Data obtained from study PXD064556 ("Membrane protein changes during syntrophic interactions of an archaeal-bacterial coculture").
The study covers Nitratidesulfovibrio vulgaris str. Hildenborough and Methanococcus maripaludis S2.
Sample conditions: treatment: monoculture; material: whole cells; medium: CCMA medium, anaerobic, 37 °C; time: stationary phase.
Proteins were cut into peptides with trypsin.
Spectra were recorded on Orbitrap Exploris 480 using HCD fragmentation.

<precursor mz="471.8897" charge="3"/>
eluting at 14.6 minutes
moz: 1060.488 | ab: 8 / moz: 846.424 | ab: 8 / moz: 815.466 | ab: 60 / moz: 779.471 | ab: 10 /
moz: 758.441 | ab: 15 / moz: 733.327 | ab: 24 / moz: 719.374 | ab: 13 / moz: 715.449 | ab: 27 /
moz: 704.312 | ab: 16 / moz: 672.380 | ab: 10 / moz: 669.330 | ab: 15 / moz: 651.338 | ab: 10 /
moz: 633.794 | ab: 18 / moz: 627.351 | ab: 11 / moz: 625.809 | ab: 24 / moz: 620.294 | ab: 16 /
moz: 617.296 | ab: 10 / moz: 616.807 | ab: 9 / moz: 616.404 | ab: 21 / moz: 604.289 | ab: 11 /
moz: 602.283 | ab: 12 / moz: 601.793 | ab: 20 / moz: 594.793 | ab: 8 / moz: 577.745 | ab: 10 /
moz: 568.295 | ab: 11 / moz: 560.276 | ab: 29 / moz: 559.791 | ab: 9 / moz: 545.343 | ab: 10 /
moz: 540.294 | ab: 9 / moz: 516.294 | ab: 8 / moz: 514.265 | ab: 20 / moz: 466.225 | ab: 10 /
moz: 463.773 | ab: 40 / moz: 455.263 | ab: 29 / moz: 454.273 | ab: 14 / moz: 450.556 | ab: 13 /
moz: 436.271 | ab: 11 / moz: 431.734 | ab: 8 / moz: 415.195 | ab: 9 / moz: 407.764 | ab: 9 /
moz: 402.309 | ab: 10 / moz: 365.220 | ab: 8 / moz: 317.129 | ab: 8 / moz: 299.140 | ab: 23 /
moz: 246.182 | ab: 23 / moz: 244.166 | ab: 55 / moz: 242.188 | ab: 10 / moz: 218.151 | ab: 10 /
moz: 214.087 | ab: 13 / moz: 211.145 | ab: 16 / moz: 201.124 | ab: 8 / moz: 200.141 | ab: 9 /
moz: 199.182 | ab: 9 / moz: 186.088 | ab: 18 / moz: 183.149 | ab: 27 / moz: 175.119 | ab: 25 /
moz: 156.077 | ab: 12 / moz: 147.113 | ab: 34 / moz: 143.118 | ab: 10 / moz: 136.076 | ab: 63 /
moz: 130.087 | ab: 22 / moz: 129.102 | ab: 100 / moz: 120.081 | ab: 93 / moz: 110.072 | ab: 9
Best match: FM(ox)ERDPQEFAK, probability 0.99
Mods: oxidation on M2
Elemental formula: C62H92N16O20S
Explained intensity: 30%
Cleavages seen: 6 of 10
From protein: Translation initiation factor 2 subunit beta (eif2b, Q6M0H3)
Location: 53-63
Residues whose order the peaks leave open: E3-D5, P6-E8
Explained peaks:
moz: 1060.488 | ab: 8 | id: ? / moz: 846.424 | ab: 8 | id: ? / moz: 815.466 | ab: 60 | id: ? / moz: 779.471 | ab: 10 | id: ? /
moz: 758.441 | ab: 15 | id: ? / moz: 733.327 | ab: 24 | id: ? / moz: 719.374 | ab: 13 | id: y6 / moz: 715.449 | ab: 27 | id: ? /
moz: 704.312 | ab: 16 | id: ? / moz: 672.380 | ab: 10 | id: ? / moz: 669.330 | ab: 15 | id: ? / moz: 651.338 | ab: 10 | id: ? /
moz: 633.794 | ab: 18 | id: y10^2 / moz: 627.351 | ab: 11 | id: ? / moz: 625.809 | ab: 24 | id: ? / moz: 620.294 | ab: 16 | id: ? /
moz: 617.296 | ab: 10 | id: ? / moz: 616.807 | ab: 9 | id: ? / moz: 616.404 | ab: 21 | id: ? / moz: 604.289 | ab: 11 | id: ? /
moz: 602.283 | ab: 12 | id: ? / moz: 601.793 | ab: 20 | id: y10-CH4SO^2 / moz: 594.793 | ab: 8 | id: ? / moz: 577.745 | ab: 10 | id: ? /
moz: 568.295 | ab: 11 | id: ? / moz: 560.276 | ab: 29 | id: y9^2 / moz: 559.791 | ab: 9 | id: ? / moz: 545.343 | ab: 10 | id: ? /
moz: 540.294 | ab: 9 | id: ? / moz: 516.294 | ab: 8 | id: ? / moz: 514.265 | ab: 20 | id: ? / moz: 466.225 | ab: 10 | id: ? /
moz: 463.773 | ab: 40 | id: ? / moz: 455.263 | ab: 29 | id: ? / moz: 454.273 | ab: 14 | id: ? / moz: 450.556 | ab: 13 | id: parent-CH4SO^3 /
moz: 436.271 | ab: 11 | id: ? / moz: 431.734 | ab: 8 | id: ? / moz: 415.195 | ab: 9 | id: ? / moz: 407.764 | ab: 9 | id: ? /
moz: 402.309 | ab: 10 | id: ? / moz: 365.220 | ab: 8 | id: y3 / moz: 317.129 | ab: 8 | id: ? / moz: 299.140 | ab: 23 | id: ? /
moz: 246.182 | ab: 23 | id: ? / moz: 244.166 | ab: 55 | id: ? / moz: 242.188 | ab: 10 | id: ? / moz: 218.151 | ab: 10 | id: y2 /
moz: 214.087 | ab: 13 | id: ? / moz: 211.145 | ab: 16 | id: ? / moz: 201.124 | ab: 8 | id: y2-NH3 / moz: 200.141 | ab: 9 | id: y2-H2O /
moz: 199.182 | ab: 9 | id: ? / moz: 186.088 | ab: 18 | id: ? / moz: 183.149 | ab: 27 | id: ? / moz: 175.119 | ab: 25 | id: ? /
moz: 156.077 | ab: 12 | id: ? / moz: 147.113 | ab: 34 | id: y1 / moz: 143.118 | ab: 10 | id: ? / moz: 136.076 | ab: 63 | id: ? /
moz: 130.087 | ab: 22 | id: y1-NH3 / moz: 129.102 | ab: 100 | id: y1-H2O / moz: 120.081 | ab: 93 | id: immonium F / moz: 110.072 | ab: 9 | id: ?